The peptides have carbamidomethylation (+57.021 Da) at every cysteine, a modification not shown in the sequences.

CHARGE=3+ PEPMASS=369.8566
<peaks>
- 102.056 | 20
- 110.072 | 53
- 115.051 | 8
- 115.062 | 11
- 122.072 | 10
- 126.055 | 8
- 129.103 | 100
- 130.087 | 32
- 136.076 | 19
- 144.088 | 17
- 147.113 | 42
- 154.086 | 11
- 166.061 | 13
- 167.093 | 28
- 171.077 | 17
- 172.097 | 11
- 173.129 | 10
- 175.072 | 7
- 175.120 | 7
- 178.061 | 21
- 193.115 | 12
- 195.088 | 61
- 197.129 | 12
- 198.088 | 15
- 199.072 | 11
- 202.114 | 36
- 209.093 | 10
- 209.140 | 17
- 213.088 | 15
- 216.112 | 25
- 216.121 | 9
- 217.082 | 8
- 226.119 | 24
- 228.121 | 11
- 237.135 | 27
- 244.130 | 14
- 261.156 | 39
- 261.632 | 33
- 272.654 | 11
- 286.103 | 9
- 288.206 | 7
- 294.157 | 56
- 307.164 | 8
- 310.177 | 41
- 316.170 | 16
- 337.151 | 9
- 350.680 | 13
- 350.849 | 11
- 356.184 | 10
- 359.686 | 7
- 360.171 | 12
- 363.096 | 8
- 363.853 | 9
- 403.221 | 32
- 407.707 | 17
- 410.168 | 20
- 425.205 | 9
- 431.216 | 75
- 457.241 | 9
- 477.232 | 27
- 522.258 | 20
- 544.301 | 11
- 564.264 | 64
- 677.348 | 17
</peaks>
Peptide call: GHVHLSSENK (0.99)
Matched intensity: 64% | Protein: Complement C5 (C5, P01031) | Organism: Homo sapiens | Order not fixed by the main ion series: none
Fragment annotation: imm. E = 102.056 | imm. H = 110.072 | y1-H2O = 129.103 | y1-NH3 = 130.087 | y1 = 147.113 | a2 = 167.093 | internal-SS = 175.072 | b2 = 195.088 | internal-SE-H2O = 199.072 | internal-HV-CO = 209.140 | b4(2+) = 216.112 | internal-SE = 217.082 | internal-HV = 237.135 | y2-NH3 = 244.130 | y2 = 261.156 | b5(2+) = 272.654 | b3 = 294.157 | b6-H2O(2+) = 307.164 | b6(2+) = 316.170 | b7-H2O(2+) = 350.680 | y9(3+) = 350.849 | b7(2+) = 359.686 | prec-H2O(3+) = 363.853 | a4 = 403.221 | y7(2+) = 407.707 | b4 = 431.216 | y8(2+) = 457.241 | y4 = 477.232 | b5 = 544.301 | y5 = 564.264 | y6 = 677.348

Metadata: The sample under study is from Homo sapiens. Sample conditions: material: blood plasma. Peptide fragmentation: HCD.